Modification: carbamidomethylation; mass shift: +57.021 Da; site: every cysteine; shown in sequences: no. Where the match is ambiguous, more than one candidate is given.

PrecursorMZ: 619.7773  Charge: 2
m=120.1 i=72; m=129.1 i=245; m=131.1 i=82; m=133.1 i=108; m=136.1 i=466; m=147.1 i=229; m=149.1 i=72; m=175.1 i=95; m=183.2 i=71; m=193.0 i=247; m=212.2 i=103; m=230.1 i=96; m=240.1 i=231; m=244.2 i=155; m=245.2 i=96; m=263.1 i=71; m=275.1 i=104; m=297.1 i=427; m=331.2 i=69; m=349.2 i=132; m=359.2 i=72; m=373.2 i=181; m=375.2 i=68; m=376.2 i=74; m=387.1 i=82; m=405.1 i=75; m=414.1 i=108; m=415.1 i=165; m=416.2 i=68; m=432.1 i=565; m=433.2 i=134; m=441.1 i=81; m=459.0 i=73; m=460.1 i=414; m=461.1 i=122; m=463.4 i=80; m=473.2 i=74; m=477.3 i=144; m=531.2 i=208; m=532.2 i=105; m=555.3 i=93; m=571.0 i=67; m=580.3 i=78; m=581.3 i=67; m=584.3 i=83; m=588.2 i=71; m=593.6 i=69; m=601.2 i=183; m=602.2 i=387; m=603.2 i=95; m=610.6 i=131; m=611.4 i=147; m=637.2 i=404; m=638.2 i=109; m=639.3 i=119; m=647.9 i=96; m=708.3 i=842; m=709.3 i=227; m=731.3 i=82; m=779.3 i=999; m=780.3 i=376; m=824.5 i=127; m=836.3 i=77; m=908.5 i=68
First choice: [Gln->pyro-Glu]-QQGYAACQTTK (firm)
Chemical formula: C51H79N15O19S | Monoisotopic mass: 1237.5397 Da | Error: +0.3 ppm | Share of listed intensity explained: 62% | Species: Mus musculus | Observed mass: 1237.540 Da
Matched peaks: y1 147.1, y3 349.2, y4 477.3, y5 637.2, y6 708.3, y7 779.3, b2 240.1, b3 297.1, b4 460.1, b5 531.2, b6 602.2, y1-18 129.1, y2-18 230.1, y3-18 331.2, a2 212.2, a4 432.1, imm(Y) 136.1, b4 M+1 461.1, b6 M+1 603.2, y5 M+1 638.2, y6 M+1 709.3, y7 M+1 780.3

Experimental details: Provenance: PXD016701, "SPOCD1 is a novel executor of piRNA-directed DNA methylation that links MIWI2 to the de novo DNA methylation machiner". The sample under study is from Mus musculus. Experimental condition: material: foetal testis; time: embryonic day 16.5; genotype: Spocd1 HA-tagged (Spocd1HA/+); treatment: benzonase; extract: anti-HA immunoprecipitation. Cleaved with trypsin. The instrument was Orbitrap Fusion Lumos, and the fragmentation method was HCD. Fragment masses are of low resolution, good to about 0.5 m/z.